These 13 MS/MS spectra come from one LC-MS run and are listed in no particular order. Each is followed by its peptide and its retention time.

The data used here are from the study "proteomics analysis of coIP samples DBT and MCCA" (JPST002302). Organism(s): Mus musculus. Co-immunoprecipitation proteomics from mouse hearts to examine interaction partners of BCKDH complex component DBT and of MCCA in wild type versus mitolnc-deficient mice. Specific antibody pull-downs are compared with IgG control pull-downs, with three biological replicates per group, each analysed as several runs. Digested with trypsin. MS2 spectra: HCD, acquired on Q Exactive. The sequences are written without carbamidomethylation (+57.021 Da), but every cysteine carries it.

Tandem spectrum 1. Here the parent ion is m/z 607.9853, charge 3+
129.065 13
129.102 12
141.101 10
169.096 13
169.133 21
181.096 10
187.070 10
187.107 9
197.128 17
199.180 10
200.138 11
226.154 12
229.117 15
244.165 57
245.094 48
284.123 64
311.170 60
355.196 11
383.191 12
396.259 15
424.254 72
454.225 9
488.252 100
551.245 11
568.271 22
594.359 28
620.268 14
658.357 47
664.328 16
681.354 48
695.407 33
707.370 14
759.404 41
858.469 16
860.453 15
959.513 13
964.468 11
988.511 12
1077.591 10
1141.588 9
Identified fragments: 488.252 y_4, 424.254 y_4-64, 284.123 int GEP, 311.170 int PVN, 244.165 y_2, 245.094 int PM(+15.99), 681.354 b_7, 658.357 y_6, 759.404 y_7, 695.407 y_7-64, 594.359 y_6-64, 568.271 b_6, 169.133 int PV-28, 197.128 int PV, 858.469 y_8, 664.328 b_7-17, 169.096 int PA, 129.065 b_2, 383.191 int GEPV, 226.154 y_2-18, 129.102 y_1-18, 964.468 b_10, 551.245 b_6-17, 187.070 int GE, 141.101 int PA-28, 1077.591 y_11-64, 454.225 b_5, 1141.588 y_11
Call: AGEPVNIPADVTGLPM(+15.99)PK
Probability correct: 99%
Elution time: 24.9 minutes

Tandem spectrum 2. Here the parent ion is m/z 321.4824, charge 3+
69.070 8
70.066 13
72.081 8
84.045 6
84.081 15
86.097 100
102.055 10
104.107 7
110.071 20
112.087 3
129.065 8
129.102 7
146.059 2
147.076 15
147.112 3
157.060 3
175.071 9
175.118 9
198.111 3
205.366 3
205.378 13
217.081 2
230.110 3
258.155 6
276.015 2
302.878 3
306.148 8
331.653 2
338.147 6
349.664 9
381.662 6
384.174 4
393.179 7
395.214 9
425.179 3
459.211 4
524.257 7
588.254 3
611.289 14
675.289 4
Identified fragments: 86.097 Imm-L/I, 110.071 Imm-H, 147.076 int SS-28, 611.289 y_5-64, 102.055 Imm-E, 395.214 y_3-64, 175.071 int SS, 349.664 y_6-64^2, 175.118 y_1, 306.148 y_5-64^2, 524.257 y_4-64, 393.179 y_7-64^2, 338.147 y_5^2, 258.155 y_2-64, 84.045 Imm-E-18, 381.662 y_6^2, 459.211 y_3, 675.289 y_5, 230.110 y_3^2, 112.087 Imm-R-17, 157.060 int SS-18, 425.179 y_7^2, 588.254 y_4, 198.111 y_3-64^2, 217.081 int SE
Call: ISSSEHM(+15.99)R
Probability correct: 99%
Elution time: 4.9 minutes

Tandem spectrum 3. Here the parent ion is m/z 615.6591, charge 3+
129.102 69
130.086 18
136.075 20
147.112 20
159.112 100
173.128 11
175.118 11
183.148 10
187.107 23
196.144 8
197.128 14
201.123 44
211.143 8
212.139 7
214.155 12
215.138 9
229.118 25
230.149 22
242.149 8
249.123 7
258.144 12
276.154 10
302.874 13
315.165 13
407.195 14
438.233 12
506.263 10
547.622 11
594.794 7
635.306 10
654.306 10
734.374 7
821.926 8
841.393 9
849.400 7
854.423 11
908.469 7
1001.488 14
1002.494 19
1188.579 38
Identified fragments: 159.112 a_2, 129.102 y_1-18, 201.123 int VE-28, 1188.579 y_10, 229.118 int VE, 187.107 b_2, 230.149 int TK, 147.112 y_1, 130.086 y_1-17, 197.128 int IT-18, 407.195 y_3, 315.165 b_3, 214.155 int QI-28, 258.144 y_2-18, 183.148 int PL-28, 635.306 y_5, 276.154 y_2, 506.263 y_4, 215.138 int IT, 211.143 int PL, 242.149 int QI, 849.400 y_7, 594.794 y_10^2, 734.374 y_6, 212.139 int TK-18
Call: SVQITKPLEDVEVMEK
Probability correct: 99%
Elution time: 23.7 minutes

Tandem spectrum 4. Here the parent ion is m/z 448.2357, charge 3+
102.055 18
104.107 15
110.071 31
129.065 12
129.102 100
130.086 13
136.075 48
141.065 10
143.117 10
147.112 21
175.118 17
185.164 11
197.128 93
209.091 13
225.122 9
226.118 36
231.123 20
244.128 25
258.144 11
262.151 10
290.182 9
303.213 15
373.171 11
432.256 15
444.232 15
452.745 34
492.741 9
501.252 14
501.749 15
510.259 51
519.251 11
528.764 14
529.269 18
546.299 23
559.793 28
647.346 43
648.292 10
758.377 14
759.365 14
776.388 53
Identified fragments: 129.102 y_1-18, 197.128 a_2, 776.388 y_6, 510.259 y_8^2, 647.346 y_5, 452.745 y_7^2, 559.793 y_9^2, 244.128 int DK, 546.299 y_4, 147.112 y_1, 102.055 Imm-E, 529.269 y_4-17, 303.213 y_2, 501.749 y_8-17^2, 432.256 y_3, 444.232 y_7-17^2, 501.252 y_8-18^2, 758.377 y_6-18, 759.365 y_6-17, 130.086 y_1-17, 373.171 int DKE, 258.144 int KE, 225.122 b_2
Call: (-17.03)-QLVDKETNERK
Probability correct: 99%
Elution time: 8.0 minutes

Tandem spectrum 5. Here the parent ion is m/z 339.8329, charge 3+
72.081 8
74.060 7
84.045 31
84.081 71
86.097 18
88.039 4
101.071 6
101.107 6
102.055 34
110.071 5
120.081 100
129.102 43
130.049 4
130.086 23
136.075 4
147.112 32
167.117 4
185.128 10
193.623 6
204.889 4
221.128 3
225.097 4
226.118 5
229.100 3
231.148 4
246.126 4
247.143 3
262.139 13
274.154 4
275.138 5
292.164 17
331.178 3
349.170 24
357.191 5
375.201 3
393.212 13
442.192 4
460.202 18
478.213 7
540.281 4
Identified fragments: 120.081 Imm-F, 84.081 Imm-K-17, 129.102 y_1-18, 102.055 Imm-E, 147.112 y_1, 84.045 Imm-E-18, 349.170 y_3, 130.086 y_1-17, 460.202 y_4-18, 292.164 b_2, 262.139 y_2, 393.212 b_3, 74.060 y_1^2, 478.213 y_4, 101.107 a_1, 275.138 b_2-17, 136.075 Imm-Y, 88.039 Imm-D, 274.154 b_2-18, 540.281 b_4, 375.201 b_3-18
Call: KYTFESDK
Probability correct: 99%
Elution time: 8.6 minutes

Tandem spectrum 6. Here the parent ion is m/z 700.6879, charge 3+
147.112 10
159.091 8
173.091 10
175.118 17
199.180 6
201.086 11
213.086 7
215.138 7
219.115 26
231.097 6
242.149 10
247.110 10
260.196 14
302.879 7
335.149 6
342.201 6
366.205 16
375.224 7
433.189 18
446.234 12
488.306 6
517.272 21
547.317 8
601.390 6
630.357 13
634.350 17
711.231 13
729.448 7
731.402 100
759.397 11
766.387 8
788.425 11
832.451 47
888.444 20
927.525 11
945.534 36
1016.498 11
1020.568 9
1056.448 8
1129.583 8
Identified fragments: 731.402 y_7, 832.451 y_8, 945.534 y_9, 219.115 a_2, 433.189 b_3, 175.118 y_1, 634.350 y_6, 366.205 y_7^2, 927.525 y_9-18, 247.110 b_2, 173.091 int AT, 159.091 Imm-W, 547.317 y_5, 1056.448 b_9, 215.138 int LT
Call: M(+15.99)VWSTYSANVLTPSATVTR
Probability correct: 99%
Elution time: 26.0 minutes

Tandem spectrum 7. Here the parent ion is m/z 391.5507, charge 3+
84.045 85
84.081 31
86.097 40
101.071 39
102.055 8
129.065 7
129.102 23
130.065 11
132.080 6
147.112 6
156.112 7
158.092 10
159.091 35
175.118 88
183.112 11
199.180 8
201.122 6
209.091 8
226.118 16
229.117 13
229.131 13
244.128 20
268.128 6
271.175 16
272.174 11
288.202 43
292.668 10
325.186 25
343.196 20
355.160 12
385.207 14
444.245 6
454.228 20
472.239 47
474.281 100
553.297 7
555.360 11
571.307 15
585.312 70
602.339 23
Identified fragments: 474.281 y_3, 175.118 y_1, 84.045 Imm-E-18, 585.312 y_4-17, 472.239 b_4, 288.202 y_2, 86.097 Imm-L/I, 101.071 Imm-Q, 159.091 Imm-W, 84.081 Imm-K-17, 325.186 b_3-18, 602.339 y_4, 244.128 b_2, 343.196 b_3, 454.228 b_4-18, 226.118 b_2-18, 271.175 y_2-17, 571.307 b_5, 229.117 int VE, 229.131 y_3-17^2, 158.092 y_1-17, 102.055 Imm-E, 553.297 b_5-18, 444.245 a_4, 201.122 int VE-28
Call: DKVEVQWLR
Probability correct: 99%
Elution time: 20.2 minutes

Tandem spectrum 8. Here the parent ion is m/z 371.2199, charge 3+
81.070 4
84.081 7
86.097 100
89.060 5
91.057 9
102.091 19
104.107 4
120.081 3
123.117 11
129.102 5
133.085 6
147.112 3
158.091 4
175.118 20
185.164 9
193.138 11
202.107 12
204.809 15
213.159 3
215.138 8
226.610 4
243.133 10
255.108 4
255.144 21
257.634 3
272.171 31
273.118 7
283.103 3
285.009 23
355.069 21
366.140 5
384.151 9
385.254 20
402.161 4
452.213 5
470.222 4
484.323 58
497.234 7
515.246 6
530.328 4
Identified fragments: 86.097 Imm-L/I, 484.323 y_4, 272.171 y_2, 255.144 y_2-17, 175.118 y_1, 385.254 y_3, 243.133 b_2, 185.164 int LV-28, 215.138 a_2, 497.234 b_5-18, 273.118 int GNT, 515.246 b_5, 158.091 y_1-17, 255.108 int GNT-18, 402.161 int EGNT, 213.159 int LV
Call: IEGNTLVIPR
Probability correct: 99%
Elution time: 19.2 minutes

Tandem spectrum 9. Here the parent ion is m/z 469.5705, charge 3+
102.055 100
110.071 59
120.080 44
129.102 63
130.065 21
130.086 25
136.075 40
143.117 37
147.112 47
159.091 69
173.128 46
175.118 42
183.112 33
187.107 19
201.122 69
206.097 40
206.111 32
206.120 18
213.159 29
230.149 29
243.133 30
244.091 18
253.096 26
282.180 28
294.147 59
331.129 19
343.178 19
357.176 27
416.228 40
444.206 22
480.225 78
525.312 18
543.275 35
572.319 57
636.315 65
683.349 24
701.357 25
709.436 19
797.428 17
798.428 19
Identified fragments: 102.055 Imm-E, 480.225 y_3, 159.091 Imm-W, 636.315 y_5, 129.102 y_1-18, 294.147 y_2, 572.319 y_5-64, 147.112 y_1, 416.228 y_3-64, 543.275 b_5, 230.149 y_2-64, 282.180 b_3-18, 357.176 int LEN, 130.086 y_1-17, 701.357 y_6-64, 444.206 int SLEN, 343.178 int GVW, 187.107 b_2
Call: VSLENVEGVWM(+15.99)K
Probability correct: 99%
Elution time: 25.9 minutes

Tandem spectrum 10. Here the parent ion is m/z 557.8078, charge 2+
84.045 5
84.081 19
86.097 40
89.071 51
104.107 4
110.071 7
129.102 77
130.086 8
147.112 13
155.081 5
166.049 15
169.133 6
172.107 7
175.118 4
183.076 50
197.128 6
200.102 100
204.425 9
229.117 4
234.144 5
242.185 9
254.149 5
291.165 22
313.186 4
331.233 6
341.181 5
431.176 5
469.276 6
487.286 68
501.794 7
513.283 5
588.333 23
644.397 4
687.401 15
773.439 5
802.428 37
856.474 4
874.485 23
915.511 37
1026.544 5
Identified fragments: 200.102 b_2, 129.102 y_1-18, 487.286 y_5, 183.076 b_2-17, 86.097 Imm-L/I, 915.511 y_9, 802.428 y_8, 588.333 y_6, 291.165 y_3, 84.081 Imm-K-17, 687.401 y_7, 147.112 y_1, 130.086 y_1-17, 172.107 a_2, 169.133 int PV-28, 469.276 y_5-18, 197.128 int PV, 254.149 int PVG, 84.045 Imm-Q-17, 341.181 int PVGS, 234.144 y_2, 1026.544 y_10-17, 513.283 y_10-18^2, 229.117 int ID, 313.186 b_3
Call: AQIDVTPVGSK
Probability correct: 99%
Probably co-isolated: LKTEAEIALK [z=2] - 242.185 b_2, 331.233 y_3, 644.397 y_6, 773.439 y_7, 856.474 b_8, 874.485 y_8
Elution time: 12.7 minutes

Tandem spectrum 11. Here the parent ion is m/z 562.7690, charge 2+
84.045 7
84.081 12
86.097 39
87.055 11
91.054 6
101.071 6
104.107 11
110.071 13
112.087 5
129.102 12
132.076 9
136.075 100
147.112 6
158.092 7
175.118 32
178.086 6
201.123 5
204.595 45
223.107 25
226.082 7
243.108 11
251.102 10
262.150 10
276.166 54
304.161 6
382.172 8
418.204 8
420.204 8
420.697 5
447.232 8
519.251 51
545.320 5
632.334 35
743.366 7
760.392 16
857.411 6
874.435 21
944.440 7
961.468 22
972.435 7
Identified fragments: 136.075 Imm-Y, 519.251 y_4, 86.097 Imm-L/I, 632.334 y_5, 175.118 y_1, 223.107 a_2, 961.468 y_8, 874.435 y_7, 760.392 y_6, 243.108 int NQ, 87.055 Imm-N, 251.102 b_2, 418.204 y_3, 743.366 y_6-17, 158.092 y_1-17, 84.045 Imm-E-18, 944.440 y_8-17, 857.411 y_7-17, 101.071 Imm-Q, 304.161 y_2, 112.087 Imm-R-17
Call: YSNQITNER
Probability correct: 99%
Elution time: 8.9 minutes

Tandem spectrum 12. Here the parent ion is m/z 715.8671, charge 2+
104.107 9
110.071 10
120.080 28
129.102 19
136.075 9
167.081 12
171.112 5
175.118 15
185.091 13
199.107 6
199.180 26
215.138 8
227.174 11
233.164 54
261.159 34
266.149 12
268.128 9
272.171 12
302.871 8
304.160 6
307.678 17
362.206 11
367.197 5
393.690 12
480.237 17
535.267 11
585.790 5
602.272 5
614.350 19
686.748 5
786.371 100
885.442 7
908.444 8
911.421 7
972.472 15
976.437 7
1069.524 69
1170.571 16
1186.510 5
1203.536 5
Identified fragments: 786.371 y_6, 1069.524 y_9, 233.164 a_2, 261.159 b_2, 120.080 Imm-F, 1170.571 y_10, 175.118 y_1, 972.472 y_8, 185.091 int PS, 393.690 y_6^2, 167.081 int PS-18, 535.267 y_9^2, 362.206 b_3, 215.138 int IT, 885.442 y_7, 199.107 int TP, 304.160 y_2, 585.790 y_10^2, 171.112 int TP-28
Call: FITPSVPQQEER
Probability correct: 99%
Elution time: 17.8 minutes

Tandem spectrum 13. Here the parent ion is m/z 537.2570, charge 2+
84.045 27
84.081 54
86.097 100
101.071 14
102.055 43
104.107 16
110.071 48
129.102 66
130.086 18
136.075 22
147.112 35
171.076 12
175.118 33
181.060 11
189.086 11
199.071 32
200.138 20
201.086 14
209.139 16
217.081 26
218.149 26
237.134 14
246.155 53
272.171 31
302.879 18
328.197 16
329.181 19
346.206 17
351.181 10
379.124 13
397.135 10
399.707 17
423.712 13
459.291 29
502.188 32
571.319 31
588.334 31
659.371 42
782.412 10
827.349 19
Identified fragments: 86.097 Imm-L/I, 129.102 y_1-18, 84.081 Imm-K-17, 102.055 Imm-E, 659.371 y_6, 147.112 y_1, 199.071 b_2, 588.334 y_5, 459.291 y_4, 84.045 a_1, 218.149 y_2, 217.081 int SE, 200.138 y_2-18, 329.181 y_3-17, 130.086 y_1-17, 346.206 y_3, 328.197 y_3-18, 201.086 int EA, 101.071 Imm-Q, 171.076 a_2, 181.060 b_2-18, 189.086 int SE-28, 397.135 b_4-18
Call: (-17.03)-QSSEAEIQAK
Probability correct: 99%
Elution time: 10.6 minutes